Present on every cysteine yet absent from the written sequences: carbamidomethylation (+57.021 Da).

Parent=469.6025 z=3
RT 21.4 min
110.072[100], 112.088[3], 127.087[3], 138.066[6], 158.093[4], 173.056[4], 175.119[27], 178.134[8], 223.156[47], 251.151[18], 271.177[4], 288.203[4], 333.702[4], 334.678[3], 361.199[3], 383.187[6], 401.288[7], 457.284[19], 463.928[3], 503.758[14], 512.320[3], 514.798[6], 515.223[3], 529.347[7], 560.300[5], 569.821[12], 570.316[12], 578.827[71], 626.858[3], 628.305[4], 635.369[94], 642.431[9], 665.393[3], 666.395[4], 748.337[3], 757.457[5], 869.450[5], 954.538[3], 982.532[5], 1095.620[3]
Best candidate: HIQDRDLQLLR
How sure: secure, 99%
Alternative assignments: none
Formula: C60H103N21O18
Monoisotopic mass: 1405.7790 Da
Precursor mass error: +4.7 ppm
Explained intensity: 90%
Bond coverage: 10 of 10
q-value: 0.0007
Source protein: Pyridoxine 5'-phosphate synthase (pdxJ, A0A0S4KTP9)
Measured neutral mass: 1405.786 Da
Peak labels:
110.072: imm(H)
112.088: imm(R-NH3)
158.093: y1-NH3+
175.119: y1+
223.156: a2+
251.151: b2+
271.177: y2-NH3+
288.203: y2+
361.199: b3-H2O+
383.187: b6++
401.288: y3+
457.284: y7++
463.928: parent-NH3+++
503.758: b8++
512.320: y4-NH3+
514.798: y8++
515.223: internal QDRD
529.347: y4+
560.300: b9++
569.821: y9-H2O++
570.316: y9-NH3++
578.827: y9++
626.858: y10-NH3++
635.369: y10++
642.431: y5+
748.337: b6-NH3+
757.457: y6+

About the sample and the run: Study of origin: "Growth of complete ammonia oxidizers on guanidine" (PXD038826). The sample originates from Candidatus Nitrospira inopinata. Proteomics of the comammox bacterium Nitrospira inopinata grown on guanidine or ammonium as sole substrate. The design compares protein expression between the two substrate treatments, with replicate cultures. Cleavage enzyme: trypsin. MS instrument: Q Exactive HF | fragmentation: HCD.